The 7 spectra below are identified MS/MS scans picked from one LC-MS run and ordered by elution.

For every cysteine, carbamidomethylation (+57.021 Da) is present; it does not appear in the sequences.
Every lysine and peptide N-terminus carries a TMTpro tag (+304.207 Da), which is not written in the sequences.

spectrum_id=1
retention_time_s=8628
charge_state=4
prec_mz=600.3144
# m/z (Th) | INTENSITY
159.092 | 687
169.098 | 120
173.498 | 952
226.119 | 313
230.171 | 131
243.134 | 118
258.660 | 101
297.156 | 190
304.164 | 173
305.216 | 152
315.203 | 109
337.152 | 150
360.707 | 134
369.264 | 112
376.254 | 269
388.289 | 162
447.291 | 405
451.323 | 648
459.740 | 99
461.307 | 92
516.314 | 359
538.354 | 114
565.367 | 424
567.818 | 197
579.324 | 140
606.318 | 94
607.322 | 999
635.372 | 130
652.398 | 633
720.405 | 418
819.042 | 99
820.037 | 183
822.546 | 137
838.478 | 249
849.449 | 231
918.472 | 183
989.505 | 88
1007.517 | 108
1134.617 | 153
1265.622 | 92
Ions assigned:
- immonium W, 159.092
- int(PA), 169.098
- int(PAG), 226.119
- int(LE), 243.134
- int(PAGA), 297.156
- cleaved tag, 305.216
- b1, 376.254
- b2, 447.291
- y1, 451.323
- y2, 565.367
- y8++, 567.818
- a3, 579.324
- b3, 607.322
- y3-NH3, 635.372
- y3, 652.398
- b4, 720.405
- y4, 838.478
- b5, 849.449
- b6-H2O, 918.472
- b7-H2O, 989.505
- b7, 1007.517
- y8, 1134.617
Leading candidate: AACLESAQEPAGAWSNK (99%)

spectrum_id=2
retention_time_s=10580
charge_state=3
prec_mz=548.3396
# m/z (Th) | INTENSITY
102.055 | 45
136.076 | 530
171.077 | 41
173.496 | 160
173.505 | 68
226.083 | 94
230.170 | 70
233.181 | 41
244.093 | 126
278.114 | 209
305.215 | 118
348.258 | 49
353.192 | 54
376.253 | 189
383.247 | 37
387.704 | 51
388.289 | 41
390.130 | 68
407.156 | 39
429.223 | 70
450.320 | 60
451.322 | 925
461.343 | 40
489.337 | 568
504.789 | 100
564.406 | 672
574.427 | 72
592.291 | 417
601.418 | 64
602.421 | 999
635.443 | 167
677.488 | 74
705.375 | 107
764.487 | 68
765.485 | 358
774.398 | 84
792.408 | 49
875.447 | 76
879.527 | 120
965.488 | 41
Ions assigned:
- cleaved tag, 305.215
- a1, 348.258
- b1, 376.253
- y4-NH3++, 383.247
- int(DSGF), 407.156
- y1, 451.322
- a2, 461.343
- b2, 489.337
- y2, 564.406
- a3, 574.427
- b3, 602.421
- y3, 635.443
- y4-NH3, 765.485
Leading candidate: ALIDSGFAIK (99%)
Probable co-eluting peptide: GDDLSTAILK (3+, m/z 547.66): b3 592.291, y3 677.488, b4 705.375, b5 792.408

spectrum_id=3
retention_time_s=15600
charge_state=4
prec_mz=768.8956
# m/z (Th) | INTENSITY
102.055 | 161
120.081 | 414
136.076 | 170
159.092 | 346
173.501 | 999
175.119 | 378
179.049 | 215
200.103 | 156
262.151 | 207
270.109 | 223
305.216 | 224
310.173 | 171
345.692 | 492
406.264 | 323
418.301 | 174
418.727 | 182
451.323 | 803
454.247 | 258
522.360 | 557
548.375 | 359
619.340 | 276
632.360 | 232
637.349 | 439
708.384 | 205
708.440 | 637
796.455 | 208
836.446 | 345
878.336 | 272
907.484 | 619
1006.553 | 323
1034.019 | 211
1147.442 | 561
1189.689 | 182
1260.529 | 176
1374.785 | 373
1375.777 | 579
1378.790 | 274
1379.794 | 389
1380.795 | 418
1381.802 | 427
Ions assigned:
- immonium F, 120.081
- immonium W, 159.092
- int(PGD), 270.109
- cleaved tag, 305.216
- y1, 451.323
- y2, 522.360
- b4-H2O, 619.340
- b4, 637.349
- b5, 708.384
- y3, 708.440
- b6, 836.446
- b7, 907.484
- b8, 1006.553
- y16++, 1034.019
- y8, 1189.689
Leading candidate: ASSSAQAVPPSSCDFSPGDLVWAK (90%)

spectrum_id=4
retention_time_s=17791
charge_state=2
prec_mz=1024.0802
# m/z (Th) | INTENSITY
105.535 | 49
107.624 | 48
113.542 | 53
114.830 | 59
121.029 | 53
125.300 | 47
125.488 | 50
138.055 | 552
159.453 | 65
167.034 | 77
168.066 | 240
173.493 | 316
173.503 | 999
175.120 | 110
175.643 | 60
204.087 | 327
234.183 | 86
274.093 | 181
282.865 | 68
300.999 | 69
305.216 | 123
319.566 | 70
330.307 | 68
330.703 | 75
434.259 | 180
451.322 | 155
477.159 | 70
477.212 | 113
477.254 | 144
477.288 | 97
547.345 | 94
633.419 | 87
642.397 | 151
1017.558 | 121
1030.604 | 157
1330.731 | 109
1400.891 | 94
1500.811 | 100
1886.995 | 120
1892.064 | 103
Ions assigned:
- y1, 175.120
- cleaved tag, 305.216
- b1, 434.259
- b2, 547.345
- y6, 642.397
- b7, 1017.558
- y9, 1030.604
- y12, 1330.731
- y14, 1500.811
Leading candidate: ELGLNADLFQPASLVR (90%)

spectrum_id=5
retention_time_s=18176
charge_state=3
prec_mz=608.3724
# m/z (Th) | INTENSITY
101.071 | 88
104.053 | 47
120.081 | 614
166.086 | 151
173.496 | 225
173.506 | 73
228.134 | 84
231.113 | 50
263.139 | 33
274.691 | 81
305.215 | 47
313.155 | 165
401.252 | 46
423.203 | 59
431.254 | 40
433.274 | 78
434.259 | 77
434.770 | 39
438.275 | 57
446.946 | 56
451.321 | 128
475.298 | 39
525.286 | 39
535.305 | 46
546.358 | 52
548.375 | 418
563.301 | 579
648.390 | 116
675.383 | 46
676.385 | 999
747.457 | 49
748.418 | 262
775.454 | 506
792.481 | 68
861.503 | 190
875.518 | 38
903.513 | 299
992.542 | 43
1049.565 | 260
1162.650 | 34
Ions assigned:
- immonium Q, 101.071
- immonium M, 104.053
- y2++, 274.691
- cleaved tag, 305.215
- b1, 433.274
- y1, 451.321
- b2, 546.358
- y2, 548.375
- b4, 748.418
- b5, 861.503
- b6, 992.542
- b7, 1049.565
- b8, 1162.650
Leading candidate: QISDLMGLIPK (99%)

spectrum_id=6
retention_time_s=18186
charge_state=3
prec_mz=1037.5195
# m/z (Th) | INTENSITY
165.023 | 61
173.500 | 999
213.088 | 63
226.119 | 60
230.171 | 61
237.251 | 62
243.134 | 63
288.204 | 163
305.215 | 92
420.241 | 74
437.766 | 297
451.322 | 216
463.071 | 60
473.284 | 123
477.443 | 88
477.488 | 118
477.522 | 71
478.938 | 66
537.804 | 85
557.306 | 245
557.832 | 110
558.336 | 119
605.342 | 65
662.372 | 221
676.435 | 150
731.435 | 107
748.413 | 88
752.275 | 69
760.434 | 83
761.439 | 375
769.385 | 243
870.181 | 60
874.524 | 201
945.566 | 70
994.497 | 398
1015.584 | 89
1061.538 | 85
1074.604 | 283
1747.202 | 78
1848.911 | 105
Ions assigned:
- int(PAG), 226.119
- y2, 288.204
- cleaved tag, 305.215
- b1, 420.241
- y5, 557.306
- b3, 662.372
- b4, 761.439
- y7, 769.385
- b5, 874.524
- b6, 945.566
- y10, 994.497
- b7, 1074.604
Leading candidate: DLEVLAEIASSPAGQTDDPGAPDGPDLR (90%)

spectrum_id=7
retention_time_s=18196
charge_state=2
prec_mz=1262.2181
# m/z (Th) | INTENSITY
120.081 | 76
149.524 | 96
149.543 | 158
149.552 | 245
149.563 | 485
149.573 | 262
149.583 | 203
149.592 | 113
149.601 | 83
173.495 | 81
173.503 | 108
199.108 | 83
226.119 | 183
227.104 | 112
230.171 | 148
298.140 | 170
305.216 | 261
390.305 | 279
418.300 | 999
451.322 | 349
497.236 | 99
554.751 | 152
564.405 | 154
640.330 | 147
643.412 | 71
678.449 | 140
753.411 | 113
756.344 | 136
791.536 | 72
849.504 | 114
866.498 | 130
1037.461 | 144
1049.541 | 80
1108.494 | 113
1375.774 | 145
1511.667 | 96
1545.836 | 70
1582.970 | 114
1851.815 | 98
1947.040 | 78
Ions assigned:
- immonium F, 120.081
- cleaved tag, 305.216
- a1, 390.305
- b1, 418.300
- y1, 451.322
- y2, 564.405
- b3, 643.412
- y3, 678.449
- y4, 791.536
- y10, 1375.774
- y12-H2O, 1545.836
Leading candidate: LPQFGISTPGSDLDINIK (90%)

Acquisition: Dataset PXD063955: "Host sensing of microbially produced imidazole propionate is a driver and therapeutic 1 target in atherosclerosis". Biological source: Mus musculus. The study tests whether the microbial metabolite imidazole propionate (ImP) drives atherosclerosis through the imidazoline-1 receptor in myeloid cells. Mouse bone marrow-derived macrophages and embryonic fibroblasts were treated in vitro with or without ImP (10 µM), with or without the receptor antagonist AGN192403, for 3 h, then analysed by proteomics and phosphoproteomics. Enzyme: trypsin. The mass spectrometer used was Orbitrap Fusion, with HCD as the fragmentation method.